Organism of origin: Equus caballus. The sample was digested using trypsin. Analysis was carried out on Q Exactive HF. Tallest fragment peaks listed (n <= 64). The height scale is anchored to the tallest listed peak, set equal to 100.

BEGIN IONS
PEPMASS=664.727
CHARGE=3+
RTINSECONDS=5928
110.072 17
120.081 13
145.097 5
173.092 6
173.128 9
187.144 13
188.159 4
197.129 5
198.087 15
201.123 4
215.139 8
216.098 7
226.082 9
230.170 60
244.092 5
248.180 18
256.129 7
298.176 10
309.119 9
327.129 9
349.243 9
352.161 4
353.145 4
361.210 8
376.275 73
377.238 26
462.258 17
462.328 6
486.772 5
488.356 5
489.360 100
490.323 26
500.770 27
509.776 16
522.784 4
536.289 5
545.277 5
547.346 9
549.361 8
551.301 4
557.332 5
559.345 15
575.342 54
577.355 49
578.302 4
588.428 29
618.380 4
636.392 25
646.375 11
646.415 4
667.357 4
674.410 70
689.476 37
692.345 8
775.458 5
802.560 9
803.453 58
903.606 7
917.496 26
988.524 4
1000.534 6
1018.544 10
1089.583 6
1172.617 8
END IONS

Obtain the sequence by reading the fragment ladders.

The 3+ precursor ion, m/z 664.727, has neutral mass 1991.159 Da.

y ions: C-terminus first, starting mass water plus a proton (19.018):
y1 376.275: +357.257 = K(+229.16)
y2 489.360: +113.085 = L/I
y3 588.428: +99.068 = V
y4 689.476: +101.048 = T
y5 802.560: +113.084 = L/I
y6 903.606: +101.046 = T
From the last y ion to the intact peptide (MH+): 1088.56 = unidentified residues

Reading from the N-terminal end, the b series starts at a proton (1.007):
b1 361.210: +360.203 = M with the terminal +229.16
b2 462.258: +101.048 = T
b3 575.342: +113.084 = L/I
b4 674.410: +99.068 = V
b5 803.453: +129.043 = E
b6 917.496: +114.043 = N
b7 1018.544: +101.048 = T
b8 1089.583: +71.039 = A

So the match is [+229.1629]-MTLVENTATLTVLK[+229.1629], and its mass works out to 1991.174 Da. Note that the steps do not separate L from I.

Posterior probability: 99%
Labelled peaks:
489.360 y2
376.275 y1
674.410 b4
230.170 tag ion
803.453 b5
575.342 b3
689.476 y4
588.428 y3
917.496 b6
462.258 b2
198.087 internal-NT-H2O
187.144 internal-TL-CO
1018.544 b7
226.082 internal-EN-H2O
802.560 y5
173.128 internal-TV-CO
547.346 a3
361.210 b1
215.139 internal-TL
1172.617 b9-H2O
903.606 y6
216.098 internal-NT
173.092 internal-TA
1089.583 b8
1000.534 b7-H2O
557.332 b3-H2O
244.092 internal-EN
775.458 a5
197.129 internal-TL-H2O
145.097 internal-TA-CO
646.415 a4
201.123 internal-TV